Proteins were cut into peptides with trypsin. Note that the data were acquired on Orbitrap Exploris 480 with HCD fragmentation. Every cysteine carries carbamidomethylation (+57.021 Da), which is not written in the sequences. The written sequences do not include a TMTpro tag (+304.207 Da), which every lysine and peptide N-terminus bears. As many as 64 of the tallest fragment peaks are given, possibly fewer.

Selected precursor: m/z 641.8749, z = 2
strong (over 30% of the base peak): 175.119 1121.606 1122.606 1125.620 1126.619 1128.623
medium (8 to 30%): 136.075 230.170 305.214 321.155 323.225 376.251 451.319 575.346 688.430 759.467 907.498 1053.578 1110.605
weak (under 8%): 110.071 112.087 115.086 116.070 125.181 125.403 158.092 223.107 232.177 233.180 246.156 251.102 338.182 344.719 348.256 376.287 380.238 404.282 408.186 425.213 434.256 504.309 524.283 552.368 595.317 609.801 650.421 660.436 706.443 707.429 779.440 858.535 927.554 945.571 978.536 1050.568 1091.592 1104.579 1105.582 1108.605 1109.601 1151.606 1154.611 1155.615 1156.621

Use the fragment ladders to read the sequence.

Precursor at m/z 641.8749 and 2+, hence neutral mass 1281.735 Da.

y series read C-terminus first; origin at water plus a proton (19.018):
y1 175.119: +156.101 = R
y2 338.182: +163.063 = Y
y3 425.213: +87.031 = S
y4 524.283: +99.070 = V
y5 595.317: +71.034 = A
y7 779.440: +184.123 = a gap consistent with A + L/I
y8 907.498: +128.058 = Q
MH+ exceeds the last y ion by 375.24, corresponding to A with the terminal +304.21

For the b series, read from the N-terminus and start from a proton (1.007):
b1 376.251: +375.244 = A with the terminal +304.21
b2 504.309: +128.058 = Q
b3 575.346: +71.037 = A
b4 688.430: +113.084 = L/I
b5 759.467: +71.037 = A
b6 858.535: +99.068 = V
b7 945.571: +87.036 = S
From the end of the b ladder to the whole peptide (MH+, less water): 319.16 = a gap consistent with R + Y

Peptide: AQALAVSYR | calculated mass: 1281.737 Da. Note that the steps do not separate L from I.

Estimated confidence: high
Peak annotations: y1 175.119, b5 759.467, b3 575.346, b4 688.430, y8 907.498, whole tag 305.214, b1 376.251, immonium Y 136.075, y2-NH3 321.155, y7 779.440, y3-NH3 408.186, b2 504.309, y1-NH3 158.092, a1 348.256, b6 858.535, y3 425.213, y2 338.182, immonium R-NH3 112.087, b7 945.571, y5 595.317, y4 524.283, b7-H2O 927.554, a4 660.436